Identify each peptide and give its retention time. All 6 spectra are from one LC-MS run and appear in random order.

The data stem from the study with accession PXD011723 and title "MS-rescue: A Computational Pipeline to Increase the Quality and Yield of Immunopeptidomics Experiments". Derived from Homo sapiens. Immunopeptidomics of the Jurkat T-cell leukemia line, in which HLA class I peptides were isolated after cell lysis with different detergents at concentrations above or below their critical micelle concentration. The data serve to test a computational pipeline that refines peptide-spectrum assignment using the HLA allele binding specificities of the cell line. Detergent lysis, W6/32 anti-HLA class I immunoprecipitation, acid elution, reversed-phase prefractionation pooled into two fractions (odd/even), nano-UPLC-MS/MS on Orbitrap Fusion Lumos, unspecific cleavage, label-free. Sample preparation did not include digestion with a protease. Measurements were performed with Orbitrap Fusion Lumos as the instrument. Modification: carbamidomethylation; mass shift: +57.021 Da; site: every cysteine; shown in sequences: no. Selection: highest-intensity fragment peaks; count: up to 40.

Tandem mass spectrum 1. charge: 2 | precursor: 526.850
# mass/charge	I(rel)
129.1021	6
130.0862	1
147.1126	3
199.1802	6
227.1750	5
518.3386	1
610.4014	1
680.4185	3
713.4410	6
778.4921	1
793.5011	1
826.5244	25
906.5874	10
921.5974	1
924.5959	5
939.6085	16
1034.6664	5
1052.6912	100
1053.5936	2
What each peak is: 129.1021: y1-H2O, 130.0862: y1-NH3, 147.1126: y1, 199.1802: a2, 227.1750: b2, 518.3386: precursor-NH3²⁺, 610.4014: b5, 713.4410: y6, 778.4921: b7, 826.5244: y7, 906.5874: b8, 939.6085: y8, 1052.6912: precursor
Possible sequences:
1) ILINRPAKK (confidence 99%)
Recorded at 26.8 min

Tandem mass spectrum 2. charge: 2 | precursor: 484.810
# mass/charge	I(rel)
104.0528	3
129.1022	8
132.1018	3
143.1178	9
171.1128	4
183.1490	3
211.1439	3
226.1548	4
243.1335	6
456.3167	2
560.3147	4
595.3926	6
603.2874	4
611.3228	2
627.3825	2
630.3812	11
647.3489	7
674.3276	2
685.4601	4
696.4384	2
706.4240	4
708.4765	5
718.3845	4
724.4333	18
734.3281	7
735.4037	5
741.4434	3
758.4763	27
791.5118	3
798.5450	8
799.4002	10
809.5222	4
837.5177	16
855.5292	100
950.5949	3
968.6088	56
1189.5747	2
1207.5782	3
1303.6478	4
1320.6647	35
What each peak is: 132.1018: y1, 183.1490: a2, 211.1439: b2, 226.1548: PK internal, 243.1335: y2-H2O, 595.3926: b6, 630.3812: y6, 708.4765: b7, 741.4434: y7-NH3, 758.4763: y7, 809.5222: a8, 837.5177: b8, 855.5292: y8, 968.6088: precursor
Possible sequences:
1) LPKGKALEL (confidence 95%)
Recorded at 40.5 min

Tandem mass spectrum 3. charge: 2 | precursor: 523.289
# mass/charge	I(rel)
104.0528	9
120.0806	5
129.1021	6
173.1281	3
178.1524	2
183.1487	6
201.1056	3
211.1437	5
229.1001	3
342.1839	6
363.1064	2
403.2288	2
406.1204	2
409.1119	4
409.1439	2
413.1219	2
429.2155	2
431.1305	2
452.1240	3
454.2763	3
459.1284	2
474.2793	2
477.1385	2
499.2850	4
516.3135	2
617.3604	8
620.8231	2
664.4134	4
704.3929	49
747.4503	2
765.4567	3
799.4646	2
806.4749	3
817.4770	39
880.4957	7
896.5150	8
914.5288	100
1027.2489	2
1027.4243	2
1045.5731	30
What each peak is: 104.0528: imm(M), 183.1487: PL-CO internal, 201.1056: a2, 211.1437: PL internal, 229.1001: b2, 342.1839: b3, 403.2288: y3, 429.2155: b4, 499.2850: y4-NH3, 516.3135: y4, 617.3604: y5, 704.3929: y6, 817.4770: y7, 896.5150: y8-H2O, 914.5288: y8, 1045.5731: precursor
Possible sequences:
1) MPLSTIREV (confidence 99%)
Recorded at 56.2 min

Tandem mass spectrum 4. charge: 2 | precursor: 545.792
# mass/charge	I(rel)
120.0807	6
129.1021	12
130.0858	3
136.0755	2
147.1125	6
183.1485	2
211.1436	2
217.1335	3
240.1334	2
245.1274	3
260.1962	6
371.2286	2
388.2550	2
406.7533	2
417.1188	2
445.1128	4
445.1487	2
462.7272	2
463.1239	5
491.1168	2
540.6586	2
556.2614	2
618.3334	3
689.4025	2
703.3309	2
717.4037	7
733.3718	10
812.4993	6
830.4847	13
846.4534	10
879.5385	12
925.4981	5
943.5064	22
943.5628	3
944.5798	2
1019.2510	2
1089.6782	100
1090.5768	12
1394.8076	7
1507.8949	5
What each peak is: 120.0807: imm(F), 217.1335: a2, 245.1274: b2, 260.1962: y2, 371.2286: y3-NH3, 388.2550: y3, 556.2614: PLTED internal, 703.3309: b6, 733.3718: y6, 846.4534: y7, 925.4981: y8-H2O, 943.5064: y8, 1090.5768: precursor
Possible sequences:
1) FPLTEDQKL (confidence 99%)
Recorded at 59.4 min

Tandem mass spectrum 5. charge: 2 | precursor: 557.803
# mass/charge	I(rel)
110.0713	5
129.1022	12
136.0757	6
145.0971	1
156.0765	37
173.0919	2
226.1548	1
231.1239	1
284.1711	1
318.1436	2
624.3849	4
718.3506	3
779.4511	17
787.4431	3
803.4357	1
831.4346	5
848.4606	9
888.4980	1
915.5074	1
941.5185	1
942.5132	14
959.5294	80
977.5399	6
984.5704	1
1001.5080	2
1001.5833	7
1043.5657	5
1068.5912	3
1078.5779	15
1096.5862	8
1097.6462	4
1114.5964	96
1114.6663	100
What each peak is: 110.0713: imm(H), 136.0757: imm(Y), 145.0971: a2, 156.0765: y1, 173.0919: b2, 284.1711: y2, 318.1436: b3-H2O, 624.3849: PRELK internal, 718.3506: b6, 779.4511: y6, 803.4357: a7, 831.4346: b7, 941.5185: b8-H2O, 942.5132: y7, 959.5294: b8, 1043.5657: y8, 1114.5964: precursor
Possible sequences:
1) ATYPRELKH (confidence 99%)
Recorded at 26.9 min

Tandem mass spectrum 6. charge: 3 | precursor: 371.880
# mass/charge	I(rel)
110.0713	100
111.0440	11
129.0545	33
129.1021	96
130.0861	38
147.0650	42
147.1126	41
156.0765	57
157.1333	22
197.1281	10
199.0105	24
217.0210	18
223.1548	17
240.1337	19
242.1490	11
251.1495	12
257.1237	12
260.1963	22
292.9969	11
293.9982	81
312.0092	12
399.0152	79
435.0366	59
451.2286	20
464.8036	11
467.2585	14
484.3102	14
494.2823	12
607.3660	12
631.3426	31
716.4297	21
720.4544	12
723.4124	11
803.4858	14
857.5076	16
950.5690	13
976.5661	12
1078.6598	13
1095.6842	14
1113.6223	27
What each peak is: 110.0713: imm(H), 156.0765: y1, 223.1548: a2, 242.1490: y4²⁺, 251.1495: b2, 257.1237: y2, 494.2823: b4, 631.3426: b5, 857.5076: b7, 976.5661: y8, 1113.6223: precursor
Possible sequences:
1) HLSRHILTH (confidence 99%)
Recorded at 26.7 min